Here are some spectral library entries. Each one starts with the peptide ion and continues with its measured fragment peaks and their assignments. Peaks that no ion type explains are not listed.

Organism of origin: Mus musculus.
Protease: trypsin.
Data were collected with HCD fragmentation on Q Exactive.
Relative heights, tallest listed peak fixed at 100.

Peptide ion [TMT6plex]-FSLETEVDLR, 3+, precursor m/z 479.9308
(102.055; 40) (immonium E)
(120.081; 20) (immonium F)
(158.092; 7) (y1-NH3)
(175.119; 28) (y1)
(183.113; 6) (SL-H2O internal)
(201.123; 8) (SL internal)
(203.102; 9) (ET-CO internal)
(213.087; 6) (ET-H2O internal)
(229.118; 3) (EV internal)
(230.170; 32) (cleaved tag)
(231.097; 8) (ET internal)
(271.176; 8) (y2-NH3)
(288.203; 100) (y2)
(349.243; 7) (a1)
(377.238; 21) (b1)
(403.229; 16) (y3)
(436.275; 11) (a2)
(446.260; 11) (b2-H2O)
(464.270; 59) (b2)
(502.298; 16) (y4)
(549.359; 17) (a3)
(559.343; 6) (b3-H2O)
(577.354; 31) (b3)
(613.329; 5) (y5-H2O)
(631.340; 10) (y5)
(678.401; 6) (a4)
(706.396; 21) (b4)
(732.386; 11) (y6)
(789.432; 5) (b5-H2O)
(843.416; 3) (y7-H2O)
P(correct): 0.99

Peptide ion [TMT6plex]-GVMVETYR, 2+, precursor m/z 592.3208
(102.055; 20) (immonium E)
(112.087; 12) (immonium R-NH3)
(136.076; 80) (immonium Y)
(158.092; 22) (y1-NH3)
(175.119; 75) (y1)
(230.170; 100) (cleaved tag)
(287.191; 15) (b1)
(321.155; 17) (y2-NH3)
(338.180; 7) (y2)
(358.265; 12) (a2)
(386.259; 21) (b2)
(439.229; 19) (y3)
(517.300; 38) (b3)
(616.368; 33) (b4)
(717.410; 9) (a5)
(745.410; 36) (b5)
(798.375; 7) (y6)
(828.441; 9) (b6-H2O)
(846.460; 11) (b6)
P(correct): 0.99

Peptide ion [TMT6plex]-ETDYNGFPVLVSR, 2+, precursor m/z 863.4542
(102.055; 5) (immonium E)
(112.087; 9) (immonium R-NH3)
(120.081; 44) (immonium F)
(136.076; 21) (immonium Y)
(158.092; 8) (y1-NH3)
(169.133; 16) (PV-CO internal)
(175.119; 43) (y1)
(197.128; 23) (PV internal)
(230.170; 100) (cleaved tag)
(245.123; 10) (y2-NH3)
(262.151; 8) (y2)
(310.212; 15) (PVL internal)
(331.218; 18) (a1)
(359.212; 30) (b1)
(361.220; 7) (y3)
(575.286; 48) (b3)
(653.395; 6) (y6-NH3)
(670.424; 16) (y6)
(738.351; 8) (b4)
(852.392; 11) (b5)
(854.447; 10) (precursor-H2O++)
(854.937; 6) (precursor-NH3++)
(874.512; 10) (y8)
(909.413; 32) (b6)
(988.550; 6) (y9)
(1028.480; 16) (a7)
(1056.481; 37) (b7)
(1151.618; 39) (y10)
(1252.604; 7) (b9)
(1266.650; 8) (y11)
(1367.691; 17) (y12)
P(correct): 0.99

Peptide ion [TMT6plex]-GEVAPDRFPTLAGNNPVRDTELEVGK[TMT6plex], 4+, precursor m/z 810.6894
(120.081; 26) (immonium F)
(230.170; 100) (cleaved tag)
(376.275; 40) (y1)
(416.233; 16) (b2)
(433.297; 28) (y2)
(477.764; 29) (b7++)
(515.301; 12) (b3)
(532.365; 23) (y3)
(586.339; 28) (b4)
(661.407; 10) (y4)
(774.490; 14) (y5)
(798.418; 16) (b6)
(814.780; 8) (y20+++)
(815.114; 20) (y20+++ isotope)
(850.466; 13) (y13++)
(850.967; 15) (y13++ isotope)
(884.961; 12) (b15++)
(885.462; 21) (b15++ isotope)
(914.487; 7) (y15++)
(914.991; 9) (y15++ isotope)
(937.489; 8) (b7-NH3)
(1004.578; 7) (y7)
(1070.081; 7) (y18++)
(1143.612; 7) (y19++)
(1144.119; 11) (y19++ isotope)
P(correct): 0.99

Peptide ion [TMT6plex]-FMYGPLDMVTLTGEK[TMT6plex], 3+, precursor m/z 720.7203
(102.055; 6) (immonium E)
(104.053; 23) (immonium M)
(120.081; 78) (immonium F)
(136.076; 19) (immonium Y)
(230.170; 100) (cleaved tag)
(326.170; 22) (PLD internal)
(376.275; 52) (y1)
(377.239; 12) (b1)
(383.191; 13) (GPLD internal)
(505.317; 13) (y2)
(508.278; 21) (b2)
(562.339; 46) (y3)
(663.387; 37) (y4)
(671.341; 26) (b3)
(728.362; 57) (b4)
(776.471; 8) (y5)
(877.517; 16) (y6)
(938.499; 8) (b6)
(1053.526; 58) (b7)
(1184.565; 13) (b8)
P(correct): 0.99